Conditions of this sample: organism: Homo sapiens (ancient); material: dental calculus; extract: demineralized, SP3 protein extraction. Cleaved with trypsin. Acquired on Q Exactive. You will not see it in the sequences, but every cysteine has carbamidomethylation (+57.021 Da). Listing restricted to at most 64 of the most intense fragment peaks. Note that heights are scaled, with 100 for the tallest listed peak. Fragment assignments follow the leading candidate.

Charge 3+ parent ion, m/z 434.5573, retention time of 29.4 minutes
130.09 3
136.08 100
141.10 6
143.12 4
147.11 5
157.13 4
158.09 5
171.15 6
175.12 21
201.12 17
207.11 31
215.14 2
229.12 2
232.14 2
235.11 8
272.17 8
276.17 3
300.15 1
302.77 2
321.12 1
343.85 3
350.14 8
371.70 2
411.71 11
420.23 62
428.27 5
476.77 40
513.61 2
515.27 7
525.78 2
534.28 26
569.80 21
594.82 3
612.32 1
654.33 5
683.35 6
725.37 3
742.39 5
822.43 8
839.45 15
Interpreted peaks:
175.12  y1
272.17  y2
428.27  y3
742.39  y6
371.70  y6^2
839.45  y7
420.23  y7^2
476.77  y8^2
534.28  y9^2
569.80  y10^2
235.11  b2
350.14  b3
158.09  y1-NH3
654.33  y5-NH3
725.37  y6-NH3
822.43  y7-NH3
411.71  y7-NH3^2
525.78  y9-NH3^2
207.11  a2
201.12  int(DI-CO)
229.12  int(DI)
300.15  int(ADI)
136.08  imm(Y)
Proposed peptide: YADIPANERPR
How sure: almost certain, 99%
Mass error: -1.8 ppm | Backbone bonds with an ion: 8 of 10